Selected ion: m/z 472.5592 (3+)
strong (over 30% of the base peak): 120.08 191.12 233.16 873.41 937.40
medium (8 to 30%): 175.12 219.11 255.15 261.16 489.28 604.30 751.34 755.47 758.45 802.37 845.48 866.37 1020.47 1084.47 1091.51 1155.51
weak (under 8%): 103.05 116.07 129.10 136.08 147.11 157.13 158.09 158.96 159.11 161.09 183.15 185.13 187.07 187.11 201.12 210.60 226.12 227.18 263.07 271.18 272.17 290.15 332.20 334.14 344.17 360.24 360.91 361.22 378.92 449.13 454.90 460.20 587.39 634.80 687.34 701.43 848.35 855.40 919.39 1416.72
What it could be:
* FLAFADM(+15.99)DEGKR	99%
Mods: oxidation on M7; Molecular formula: C62H94N16O20S; Explained intensity: 82%; Protein: Type 2 DNA topoisomerase 6 subunit B (top6B, A0A2K5ARN6); Residues: 373-384; Organism: Candidatus Nitrosocaldus; Observed mass: 1414.656 Da; Order not fixed by the main ion series: G10-K11
Ion assignments: 120.08 = imm(F); 157.13 = LA-CO internal; 158.09 = y1-NH3; 175.12 = y1; 185.13 = LA internal; 187.07 = AD internal; 191.12 = AF-CO internal; 219.11 = AF internal; 233.16 = a2; 261.16 = b2; 263.07 = DM(+15.99) internal; 290.15 = AFA internal; 332.20 = b3; 334.14 = FAD internal; 360.24 = y3; 449.13 = ADM(+15.99)D internal; 460.20 = y8-H2O++; 489.28 = y4; 604.30 = y5; 634.80 = y11++; 687.34 = y6-CH4SO; 751.34 = y6; 802.37 = y7-CH4SO; 848.35 = y7-H2O; 866.37 = y7; 873.41 = y8-CH4SO; 919.39 = y8-H2O; 937.40 = y8; 1020.47 = y9-CH4SO; 1084.47 = y9; 1091.51 = y10-CH4SO; 1155.51 = y10

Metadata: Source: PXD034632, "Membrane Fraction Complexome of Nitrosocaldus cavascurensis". Source organism: Candidatus Nitrosocaldus cavascurensis. Experimental condition: material: cell membrane fraction; medium: freshwater medium with 1 mM ammonium chloride and 1 mM pyruvate; setting: bioreactor batch culture at 68 °C, pH 7.0; extract: n-dodecyl-beta-D-maltoside solubilized membrane proteins, blue-native PAGE gel bands. Cleaved with trypsin. Which instrument? Q Exactive HF. Fragment m/z values are singly charged equivalents where a charge could be assigned, and as recorded otherwise.